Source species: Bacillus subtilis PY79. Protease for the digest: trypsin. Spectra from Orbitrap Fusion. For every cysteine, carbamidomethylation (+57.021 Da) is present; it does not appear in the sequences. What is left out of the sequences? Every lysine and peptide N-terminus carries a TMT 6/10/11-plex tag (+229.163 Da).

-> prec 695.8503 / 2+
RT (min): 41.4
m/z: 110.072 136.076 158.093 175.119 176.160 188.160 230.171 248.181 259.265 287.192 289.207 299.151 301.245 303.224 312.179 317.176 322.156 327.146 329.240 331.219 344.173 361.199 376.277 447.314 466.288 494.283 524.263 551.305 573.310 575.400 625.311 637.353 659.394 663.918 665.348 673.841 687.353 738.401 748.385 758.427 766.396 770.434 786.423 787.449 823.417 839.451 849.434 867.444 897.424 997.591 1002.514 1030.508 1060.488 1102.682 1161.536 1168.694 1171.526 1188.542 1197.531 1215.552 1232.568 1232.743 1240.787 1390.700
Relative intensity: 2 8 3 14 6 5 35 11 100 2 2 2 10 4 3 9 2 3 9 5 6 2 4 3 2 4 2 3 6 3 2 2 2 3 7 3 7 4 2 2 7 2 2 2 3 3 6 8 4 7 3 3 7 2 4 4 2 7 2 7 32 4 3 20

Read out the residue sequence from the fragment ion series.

The precursor at m/z 695.8503 with charge 2+ has a neutral mass of 1389.686 Da.

Reading from the C-terminal end, the y series starts at water plus a proton (19.018):
y1 175.119: +156.101 = R
y2 361.199: +186.080 = W
y3 524.263: +163.064 = Y
y4 625.311: +101.048 = T
y(n) 897.424: +272.113 = a stretch that the mass alone does not identify
y(n) 1060.488: +163.064 = Y
From the last y ion to the whole peptide (MH+): 330.21 = T with the terminal +229.16

Reading the b ions from the N-terminus, with a proton (1.007) as the start:
b1 331.219: +330.212 = T with the terminal +229.16
b2 494.283: +163.064 = Y
b3 551.305: +57.022 = G
b4 665.348: +114.043 = N
b5 766.396: +101.048 = T
b6 867.444: +101.048 = T
b7 1030.508: +163.064 = Y
What remains between the final b ion and the whole peptide (MH+, less water)? 342.17 = a gap, perhaps R + W

Answer: the peptide is TYGNTTYWR, with calculated mass 1389.688 Da.

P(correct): 99%
Marked peaks: 230.171 = intact tag | 1390.700 = p | 175.119 = y1 | 867.444 = b6 | 136.076 = immonium Y | 766.396 = b5 | 665.348 = b4 | 1060.488 = y8 | 344.173 = y2-NH3 | 849.434 = b6-H2O | 331.219 = b1 | 897.424 = y7 | 738.401 = a5 | 494.283 = b2 | 303.224 = a1 | 551.305 = b3 | 839.451 = a6 | 1002.514 = a7 | 1030.508 = b7 | 158.093 = y1-NH3 | 748.385 = b5-H2O | 625.311 = y4 | 361.199 = y2 | 637.353 = a4 | 524.263 = y3 | 466.288 = a2